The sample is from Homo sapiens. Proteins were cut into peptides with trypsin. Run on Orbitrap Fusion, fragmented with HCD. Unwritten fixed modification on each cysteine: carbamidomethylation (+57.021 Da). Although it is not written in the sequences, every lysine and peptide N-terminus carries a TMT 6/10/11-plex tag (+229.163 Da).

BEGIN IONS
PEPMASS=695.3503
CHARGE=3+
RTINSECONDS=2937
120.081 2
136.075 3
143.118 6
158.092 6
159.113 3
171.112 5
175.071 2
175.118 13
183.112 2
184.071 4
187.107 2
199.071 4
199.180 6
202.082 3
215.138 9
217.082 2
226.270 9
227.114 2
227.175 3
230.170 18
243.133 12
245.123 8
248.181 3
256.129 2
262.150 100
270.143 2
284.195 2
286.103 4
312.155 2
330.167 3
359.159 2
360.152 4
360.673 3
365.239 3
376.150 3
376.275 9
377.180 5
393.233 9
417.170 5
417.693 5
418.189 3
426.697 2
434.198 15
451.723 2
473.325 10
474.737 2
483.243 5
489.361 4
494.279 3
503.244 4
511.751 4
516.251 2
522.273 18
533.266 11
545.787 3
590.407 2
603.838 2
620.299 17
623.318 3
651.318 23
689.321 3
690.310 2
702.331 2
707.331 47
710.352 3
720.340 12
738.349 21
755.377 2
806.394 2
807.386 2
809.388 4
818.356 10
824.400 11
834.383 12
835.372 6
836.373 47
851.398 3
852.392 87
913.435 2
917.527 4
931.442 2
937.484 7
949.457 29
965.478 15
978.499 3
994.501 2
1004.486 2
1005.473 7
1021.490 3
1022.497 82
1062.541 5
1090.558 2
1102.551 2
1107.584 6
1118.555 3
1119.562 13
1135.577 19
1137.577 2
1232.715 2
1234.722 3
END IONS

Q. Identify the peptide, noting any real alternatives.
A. YEESNLGLLESSVGDSR
Reliability: firm, 99%

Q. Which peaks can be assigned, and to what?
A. 136.075 is imm. Y | 143.118 is int LG-CO | 158.092 is y(1)-NH3 | 159.113 is int SV-CO | 171.112 is int LG | 175.071 is int SS | 175.118 is y(1) | 184.071 is int SN-H2O | 187.107 is int SV | 199.071 is int ES-H2O | 199.180 is int LL-CO | 202.082 is int SN | 215.138 is int LE-CO | 217.082 is int ES | 227.175 is int LL | 230.170 is cleaved tag | 243.133 is int LE | 245.123 is y(2)-NH3 | 262.150 is y(2) | 284.195 is int LGL | 312.155 is int LES-H2O | 330.167 is int LES | 360.152 is y(3)-NH3 | 365.239 is a(1) | 377.180 is y(3) | 393.233 is b(1) | 417.170 is y(4)-NH3 | 434.198 is y(4) | 494.279 is a(2) | 522.273 is b(2) | 533.266 is y(5) | 620.299 is y(6) | 623.318 is a(3) | 651.318 is b(3) | 689.321 is y(7)-H2O | 690.310 is y(7)-NH3 | 707.331 is y(7) | 710.352 is a(4) | 720.340 is b(4)-H2O | 738.349 is b(4) | 818.356 is y(8)-H2O | 824.400 is a(5) | 834.383 is b(5)-H2O | 835.372 is b(5)-NH3 | 836.373 is y(8) | 852.392 is b(5) | 931.442 is y(9)-H2O | 937.484 is a(6) | 949.457 is y(9) | 965.478 is b(6) | 994.501 is a(7) | 1004.486 is b(7)-H2O | 1005.473 is b(7)-NH3 | 1022.497 is b(7) | 1062.541 is y(10) | 1107.584 is a(8) | 1118.555 is b(8)-NH3 | 1119.562 is y(11) | 1135.577 is b(8)